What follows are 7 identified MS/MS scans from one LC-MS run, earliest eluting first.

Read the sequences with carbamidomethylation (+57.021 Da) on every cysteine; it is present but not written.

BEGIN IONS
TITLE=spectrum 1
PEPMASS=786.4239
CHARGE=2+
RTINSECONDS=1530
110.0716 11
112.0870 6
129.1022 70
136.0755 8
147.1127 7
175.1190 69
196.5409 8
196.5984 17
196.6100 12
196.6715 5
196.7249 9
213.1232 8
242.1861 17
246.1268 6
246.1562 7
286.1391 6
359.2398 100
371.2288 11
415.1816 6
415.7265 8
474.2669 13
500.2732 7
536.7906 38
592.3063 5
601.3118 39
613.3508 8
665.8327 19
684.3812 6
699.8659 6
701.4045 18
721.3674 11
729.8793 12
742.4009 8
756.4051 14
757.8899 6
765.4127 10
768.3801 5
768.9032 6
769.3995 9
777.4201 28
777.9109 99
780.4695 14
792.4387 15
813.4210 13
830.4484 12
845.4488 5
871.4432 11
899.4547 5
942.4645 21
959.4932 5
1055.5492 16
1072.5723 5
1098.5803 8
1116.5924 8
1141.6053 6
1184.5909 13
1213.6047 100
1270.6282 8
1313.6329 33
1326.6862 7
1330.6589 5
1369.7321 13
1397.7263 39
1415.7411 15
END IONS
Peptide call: LKEELEEARDIAR 0.99
Mods: none
Formula: C66H114N20O24
Theoretical neutral mass: 1570.8315 Da
Backbone bonds with an ion: 11 of 12
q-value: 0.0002
Protein match: Eukaryotic translation initiation factor 4 gamma 1 (EIF4G1, Q04637)
Residues: 880-892
Organism: Homo sapiens
Precursor neutral mass: 1570.833 Da
Fragment matches:
| m/z | ion |
|---|---|
| 175.1190 | y1+ |
| 246.1562 | y2+ |
| 359.2398 | y3+ |
| 474.2669 | y4+ |
| 701.4045 | y6+ |
| 830.4484 | y7+ |
| 415.7265 | y7++ |
| 959.4932 | y8+ |
| 1072.5723 | y9+ |
| 536.7906 | y9++ |
| 601.3118 | y10++ |
| 1330.6589 | y11+ |
| 665.8327 | y11++ |
| 729.8793 | y12++ |
| 242.1861 | b2+ |
| 371.2288 | b3+ |
| 500.2732 | b4+ |
| 613.3508 | b5+ |
| 742.4009 | b6+ |
| 871.4432 | b7+ |
| 1098.5803 | b9+ |
| 1213.6047 | b10+ |
| 1326.6862 | b11+ |
| 1397.7263 | b12+ |
| 684.3812 | y6-NH3+ |
| 813.4210 | y7-NH3+ |
| 1055.5492 | y9-NH3+ |
| 1184.5909 | y10-NH3+ |
| 592.3063 | y10-H2O++ |
| 1313.6329 | y11-NH3+ |
| 721.3674 | y12-NH3++ |
| 1369.7321 | a12+ |
| 777.4201 | precursor-H2O++ |
| 777.9109 | precursor-NH3++ |
| 112.0870 | R-NH3 immonium |

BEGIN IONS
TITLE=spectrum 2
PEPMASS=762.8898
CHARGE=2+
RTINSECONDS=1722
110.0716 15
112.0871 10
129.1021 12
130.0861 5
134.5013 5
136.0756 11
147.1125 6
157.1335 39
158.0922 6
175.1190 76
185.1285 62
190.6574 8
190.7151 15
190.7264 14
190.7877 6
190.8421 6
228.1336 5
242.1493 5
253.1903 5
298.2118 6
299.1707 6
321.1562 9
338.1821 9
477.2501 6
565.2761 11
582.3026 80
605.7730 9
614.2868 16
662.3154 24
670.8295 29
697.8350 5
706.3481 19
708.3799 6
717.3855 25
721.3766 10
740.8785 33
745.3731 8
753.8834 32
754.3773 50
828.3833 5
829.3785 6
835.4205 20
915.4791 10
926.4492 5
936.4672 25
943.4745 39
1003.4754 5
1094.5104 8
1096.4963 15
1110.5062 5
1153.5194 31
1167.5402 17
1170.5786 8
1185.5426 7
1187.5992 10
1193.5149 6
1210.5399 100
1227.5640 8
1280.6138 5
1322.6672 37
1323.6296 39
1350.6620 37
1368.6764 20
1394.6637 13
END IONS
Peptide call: LALGGCTNRPFYR 0.99
Mods: only the fixed ones
Formula: C67H105N21O18S
Theoretical neutral mass: 1523.7667 Da
Backbone bonds with an ion: 7 of 12
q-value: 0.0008
Protein match: Small ribosomal subunit protein bS16m (MRPS16, Q9Y3D3)
Residues: 21-33
Organism: Homo sapiens
Precursor neutral mass: 1523.765 Da
Fragment matches:
| m/z | ion |
|---|---|
| 175.1190 | y1+ |
| 338.1821 | y2+ |
| 582.3026 | y4+ |
| 477.2501 | y7++ |
| 1227.5640 | y10+ |
| 614.2868 | y10++ |
| 670.8295 | y11++ |
| 706.3481 | y12++ |
| 185.1285 | b2+ |
| 298.2118 | b3+ |
| 943.4745 | b9+ |
| 1187.5992 | b11+ |
| 1350.6620 | b12+ |
| 158.0922 | y1-NH3+ |
| 321.1562 | y2-NH3+ |
| 565.2761 | y4-NH3+ |
| 721.3766 | y5-NH3+ |
| 835.4205 | y6-NH3+ |
| 936.4672 | y7-NH3+ |
| 1096.4963 | y8-NH3+ |
| 1153.5194 | y9-NH3+ |
| 1210.5399 | y10-NH3+ |
| 605.7730 | y10-NH3++ |
| 1323.6296 | y11-NH3+ |
| 662.3154 | y11-NH3++ |
| 1394.6637 | y12-NH3+ |
| 697.8350 | y12-NH3++ |
| 926.4492 | b9-NH3+ |
| 1170.5786 | b11-NH3+ |
| 157.1335 | a2+ |
| 915.4791 | a9+ |
| 1322.6672 | a12+ |
| 753.8834 | precursor-H2O++ |
| 754.3773 | precursor-NH3++ |
| 228.1336 | LGG internal |
| 242.1493 | ALG internal |
| 299.1707 | ALGG internal |
| 112.0871 | R-NH3 immonium |
| 136.0756 | Y immonium |

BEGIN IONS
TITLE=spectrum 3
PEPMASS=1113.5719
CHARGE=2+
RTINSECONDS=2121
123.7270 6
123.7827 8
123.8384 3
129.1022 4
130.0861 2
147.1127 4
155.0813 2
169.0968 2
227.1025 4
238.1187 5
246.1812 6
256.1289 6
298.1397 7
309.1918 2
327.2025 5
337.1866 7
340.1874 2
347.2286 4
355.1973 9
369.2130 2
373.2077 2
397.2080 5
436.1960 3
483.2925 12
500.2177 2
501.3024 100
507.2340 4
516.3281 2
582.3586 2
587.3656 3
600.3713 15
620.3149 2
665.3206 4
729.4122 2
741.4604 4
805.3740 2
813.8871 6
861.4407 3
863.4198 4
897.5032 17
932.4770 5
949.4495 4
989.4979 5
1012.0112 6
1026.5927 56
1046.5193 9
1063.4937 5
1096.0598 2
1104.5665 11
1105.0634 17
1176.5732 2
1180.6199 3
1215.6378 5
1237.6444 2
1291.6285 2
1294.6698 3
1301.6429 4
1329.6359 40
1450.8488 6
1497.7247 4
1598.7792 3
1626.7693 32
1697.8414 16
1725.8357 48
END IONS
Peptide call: FRVLACNAGGPGEPAEVPGTVK 0.99
Mods: only the fixed ones
Formula: C97H156N28O30S
Theoretical neutral mass: 2225.1263 Da
Backbone bonds with an ion: 13 of 21
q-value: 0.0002
Protein match: Titin (TTN, Q8WZ42)
Residues: 31032-31053
Organism: Homo sapiens
Precursor neutral mass: 2225.129 Da
Fragment matches:
| m/z | ion |
|---|---|
| 147.1127 | y1+ |
| 246.1812 | y2+ |
| 347.2286 | y3+ |
| 501.3024 | y5+ |
| 600.3713 | y6+ |
| 729.4122 | y7+ |
| 897.5032 | y9+ |
| 1180.6199 | y12+ |
| 1237.6444 | y13+ |
| 1294.6698 | y14+ |
| 516.3281 | b4+ |
| 587.3656 | b5+ |
| 861.4407 | b7+ |
| 932.4770 | b8+ |
| 989.4979 | b9+ |
| 1046.5193 | b10+ |
| 1329.6359 | b13+ |
| 665.3206 | b13++ |
| 1497.7247 | b15+ |
| 1626.7693 | b16+ |
| 813.8871 | b16++ |
| 1725.8357 | b17+ |
| 863.4198 | b17++ |
| 129.1022 | y1-H2O+ |
| 130.0861 | y1-NH3+ |
| 483.2925 | y5-H2O+ |
| 582.3586 | y6-H2O+ |
| 805.3740 | b16-NH3++ |
| 1301.6429 | a13+ |
| 1598.7792 | a16+ |
| 1697.8414 | a17+ |
| 1104.5665 | precursor-H2O++ |
| 1105.0634 | precursor-NH3++ |
| 155.0813 | GP internal |
| 169.0968 | PA internal |
| 227.1025 | EP internal |
| 238.1187 | PGT-H2O internal |
| 256.1289 | PGT internal |
| 298.1397 | EPA internal |
| 355.1973 | VPGT internal |
| 397.2080 | PAEV internal |

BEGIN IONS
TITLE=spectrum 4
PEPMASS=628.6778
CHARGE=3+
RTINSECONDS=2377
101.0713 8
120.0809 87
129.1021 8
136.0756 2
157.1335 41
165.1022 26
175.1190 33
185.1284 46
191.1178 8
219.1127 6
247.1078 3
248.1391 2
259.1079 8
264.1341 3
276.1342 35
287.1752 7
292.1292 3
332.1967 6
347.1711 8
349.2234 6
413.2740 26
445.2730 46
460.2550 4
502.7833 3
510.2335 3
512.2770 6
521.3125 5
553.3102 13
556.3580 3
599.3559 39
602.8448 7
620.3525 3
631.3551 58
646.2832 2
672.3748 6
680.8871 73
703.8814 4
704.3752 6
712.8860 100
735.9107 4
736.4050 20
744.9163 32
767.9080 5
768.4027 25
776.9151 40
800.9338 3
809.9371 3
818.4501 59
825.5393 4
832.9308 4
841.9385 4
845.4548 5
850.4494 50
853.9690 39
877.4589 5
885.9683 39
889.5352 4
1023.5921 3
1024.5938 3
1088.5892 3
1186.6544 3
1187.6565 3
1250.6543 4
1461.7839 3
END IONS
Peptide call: IAFQYGVTDLRGM[Oxidation]LKR 0.99
Mods: oxidation on M13
Formula: C84H138N24O23S
Theoretical neutral mass: 1883.0087 Da
Backbone bonds with an ion: 11 of 15
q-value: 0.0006
Protein match: Myosin-binding protein C, cardiac-type (MYBPC3, Q14896)
Residues: 336-351
Organism: Homo sapiens
Precursor neutral mass: 1883.012 Da
Fragment matches:
| m/z | ion |
|---|---|
| 175.1190 | y1+ |
| 620.3525 | y5+ |
| 889.5352 | y7+ |
| 445.2730 | y7++ |
| 502.7833 | y8++ |
| 553.3102 | y9++ |
| 602.8448 | y10++ |
| 631.3551 | y11++ |
| 712.8860 | y12++ |
| 776.9151 | y13++ |
| 850.4494 | y14++ |
| 885.9683 | y15++ |
| 185.1284 | b2+ |
| 332.1967 | b3+ |
| 460.2550 | b4+ |
| 556.3580 | y5-CH4SO+ |
| 825.5393 | y7-CH4SO+ |
| 413.2740 | y7-CH4SO++ |
| 1088.5892 | y9-NH3+ |
| 521.3125 | y9-CH4SO++ |
| 1187.6565 | y10-NH3+ |
| 599.3559 | y11-CH4SO++ |
| 680.8871 | y12-CH4SO++ |
| 703.8814 | y12-H2O++ |
| 704.3752 | y12-NH3++ |
| 744.9163 | y13-CH4SO++ |
| 767.9080 | y13-H2O++ |
| 768.4027 | y13-NH3++ |
| 818.4501 | y14-CH4SO++ |
| 841.9385 | y14-NH3++ |
| 853.9690 | y15-CH4SO++ |
| 877.4589 | y15-NH3++ |
| 157.1335 | a2+ |
| 191.1178 | AF-CO internal |
| 219.1127 | AF internal |
| 248.1391 | FQ-CO internal |
| 264.1341 | QY-CO internal |
| 276.1342 | FQ internal |
| 292.1292 | QY internal |
| 347.1711 | AFQ internal |
| 510.2335 | AFQY internal |
| 101.0713 | Q immonium |
| 120.0809 | F immonium |
| 136.0756 | Y immonium |

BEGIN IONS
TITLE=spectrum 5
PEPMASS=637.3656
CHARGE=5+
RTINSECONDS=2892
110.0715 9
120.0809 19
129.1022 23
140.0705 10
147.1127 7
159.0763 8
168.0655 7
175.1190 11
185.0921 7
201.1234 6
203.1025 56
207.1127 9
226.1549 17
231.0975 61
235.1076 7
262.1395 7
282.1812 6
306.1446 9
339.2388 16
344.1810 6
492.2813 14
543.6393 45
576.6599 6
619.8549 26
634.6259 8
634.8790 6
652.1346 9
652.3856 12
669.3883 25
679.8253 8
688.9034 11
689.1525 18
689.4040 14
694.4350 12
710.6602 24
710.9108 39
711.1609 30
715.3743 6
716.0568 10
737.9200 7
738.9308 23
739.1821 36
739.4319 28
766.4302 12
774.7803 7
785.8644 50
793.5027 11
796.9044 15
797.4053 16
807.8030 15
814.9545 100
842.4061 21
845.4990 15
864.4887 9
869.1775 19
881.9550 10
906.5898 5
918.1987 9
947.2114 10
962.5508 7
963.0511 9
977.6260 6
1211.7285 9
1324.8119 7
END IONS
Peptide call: TELSFALVNRKPVVPGHVLVCPLRPVER 0.99
Mods: only the fixed ones
Formula: C144H240N42O37S
Theoretical neutral mass: 3181.7910 Da
Backbone bonds with an ion: 15 of 27
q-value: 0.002
Protein match: Bis(5'-adenosyl)-triphosphatase (FHIT, P49789)
Residues: 19-46
Organism: Homo sapiens
Precursor neutral mass: 3181.792 Da
Fragment matches:
| m/z | ion |
|---|---|
| 175.1190 | y1+ |
| 619.8549 | y10++ |
| 669.3883 | y11++ |
| 737.9200 | y12++ |
| 492.2813 | y12+++ |
| 766.4302 | y13++ |
| 814.9545 | y14++ |
| 543.6393 | y14+++ |
| 864.4887 | y15++ |
| 576.6599 | y15+++ |
| 962.5508 | y17++ |
| 774.7803 | y20+++ |
| 807.8030 | y21+++ |
| 845.4990 | y22+++ |
| 869.1775 | y23+++ |
| 918.1987 | y24+++ |
| 947.2114 | y25+++ |
| 231.0975 | b2+ |
| 344.1810 | b3+ |
| 203.1025 | a2+ |
| 201.1234 | LS internal |
| 207.1127 | SF-CO internal |
| 226.1549 | KP internal |
| 235.1076 | SF internal |
| 306.1446 | SFA internal |
| 110.0715 | H immonium |
| 120.0809 | F immonium |
| 963.0511 | y17++ isotope |

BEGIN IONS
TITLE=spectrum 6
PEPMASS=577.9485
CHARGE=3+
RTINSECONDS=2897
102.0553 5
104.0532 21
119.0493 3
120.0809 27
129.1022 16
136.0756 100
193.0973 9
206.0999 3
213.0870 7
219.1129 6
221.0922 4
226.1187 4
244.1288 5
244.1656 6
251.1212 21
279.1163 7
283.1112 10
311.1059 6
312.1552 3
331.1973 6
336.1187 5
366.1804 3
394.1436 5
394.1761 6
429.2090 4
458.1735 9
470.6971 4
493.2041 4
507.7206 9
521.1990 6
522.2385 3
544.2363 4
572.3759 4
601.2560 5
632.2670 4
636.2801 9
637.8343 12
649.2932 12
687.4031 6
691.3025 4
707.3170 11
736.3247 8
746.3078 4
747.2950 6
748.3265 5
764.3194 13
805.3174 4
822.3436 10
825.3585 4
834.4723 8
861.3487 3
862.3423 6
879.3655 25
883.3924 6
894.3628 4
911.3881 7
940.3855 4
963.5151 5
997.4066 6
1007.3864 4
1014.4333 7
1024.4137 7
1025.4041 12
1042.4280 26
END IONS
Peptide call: M[Oxidation]YFPDVEFDIKSPK 0.99
Mods: oxidation on M1
Formula: C81H118N16O24S
Theoretical neutral mass: 1730.8226 Da
Backbone bonds with an ion: 8 of 13
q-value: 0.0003
Protein match: Neuroblast differentiation-associated protein AHNAK (AHNAK, Q09666)
Residues: 5088-5101
Organism: Homo sapiens
Precursor neutral mass: 1730.824 Da
Fragment matches:
| m/z | ion |
|---|---|
| 244.1656 | y2+ |
| 331.1973 | y3+ |
| 572.3759 | y5+ |
| 687.4031 | y6+ |
| 834.4723 | y7+ |
| 963.5151 | y8+ |
| 637.8343 | y11++ |
| 311.1059 | b2+ |
| 458.1735 | b3+ |
| 129.1022 | y1-H2O+ |
| 394.1761 | b3-CH4SO+ |
| 736.3247 | b12-NH3++ |
| 283.1112 | a2+ |
| 312.1552 | PDV internal |
| 102.0553 | E immonium |
| 104.0532 | M immonium |
| 120.0809 | F immonium |
| 136.0756 | Y immonium |

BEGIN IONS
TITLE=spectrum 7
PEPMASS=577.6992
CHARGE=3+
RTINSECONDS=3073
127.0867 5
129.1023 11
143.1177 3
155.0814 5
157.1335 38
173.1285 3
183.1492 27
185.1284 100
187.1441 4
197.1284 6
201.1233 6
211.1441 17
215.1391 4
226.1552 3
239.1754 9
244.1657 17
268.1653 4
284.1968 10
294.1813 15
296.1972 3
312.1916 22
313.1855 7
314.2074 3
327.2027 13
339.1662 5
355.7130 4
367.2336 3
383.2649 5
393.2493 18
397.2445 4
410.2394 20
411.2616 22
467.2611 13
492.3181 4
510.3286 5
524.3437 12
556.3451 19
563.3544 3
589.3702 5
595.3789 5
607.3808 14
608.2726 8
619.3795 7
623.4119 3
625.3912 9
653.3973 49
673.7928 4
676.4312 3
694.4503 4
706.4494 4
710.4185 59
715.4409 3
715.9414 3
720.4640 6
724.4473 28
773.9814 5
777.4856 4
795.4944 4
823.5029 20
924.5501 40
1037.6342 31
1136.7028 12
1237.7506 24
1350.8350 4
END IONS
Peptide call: IAVPITVITLGPPSKPK 0.99
Mods: none
Formula: C82H143N19O21
Theoretical neutral mass: 1730.0706 Da
Backbone bonds with an ion: 12 of 16
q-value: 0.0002
Protein match: Titin (TTN, Q8WZ42)
Residues: 28572-28588
Organism: Homo sapiens
Precursor neutral mass: 1730.076 Da
Fragment matches:
| m/z | ion |
|---|---|
| 244.1657 | y2+ |
| 556.3451 | y5+ |
| 653.3973 | y6+ |
| 327.2027 | y6++ |
| 710.4185 | y7+ |
| 355.7130 | y7++ |
| 823.5029 | y8+ |
| 924.5501 | y9+ |
| 1037.6342 | y10+ |
| 1136.7028 | y11+ |
| 1237.7506 | y12+ |
| 619.3795 | y12++ |
| 1350.8350 | y13+ |
| 724.4473 | y14++ |
| 773.9814 | y15++ |
| 185.1284 | b2+ |
| 284.1968 | b3+ |
| 595.3789 | b6+ |
| 694.4503 | b7+ |
| 129.1023 | y1-H2O+ |
| 226.1552 | y2-H2O+ |
| 715.4409 | y14-H2O++ |
| 157.1335 | a2+ |
| 127.0867 | GP-CO internal |
| 155.0814 | GP internal |
| 173.1285 | TV-CO internal |
| 183.1492 | PI-CO internal |
| 187.1441 | IT-CO internal |
| 197.1284 | VP internal |
| 201.1233 | TV internal |
| 211.1441 | PI internal |
| 215.1391 | IT internal |
| 268.1653 | AVP internal |
| 294.1813 | PIT-H2O internal |
| 296.1972 | ITV-H2O internal |
| 312.1916 | PIT internal |
| 313.1855 | PSK internal |
| 314.2074 | ITV internal |
| 339.1662 | GPPS internal |
| 410.2394 | PPSK internal |
| 411.2616 | VPIT internal |
| 524.3437 | PITVI internal |
| 625.3912 | PITVIT internal |
| 715.9414 | y14-H2O++ isotope |

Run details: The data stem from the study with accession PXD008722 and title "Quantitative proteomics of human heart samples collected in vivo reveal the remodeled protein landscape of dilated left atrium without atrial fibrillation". The sample is from Homo sapiens. Experimental condition: material: right atrium biopsy; clinical group: mitral valve regurgitation; fraction: 7. Proteolysis: trypsin. The measurements used Q Exactive as the mass spectrometer and HCD for fragmentation.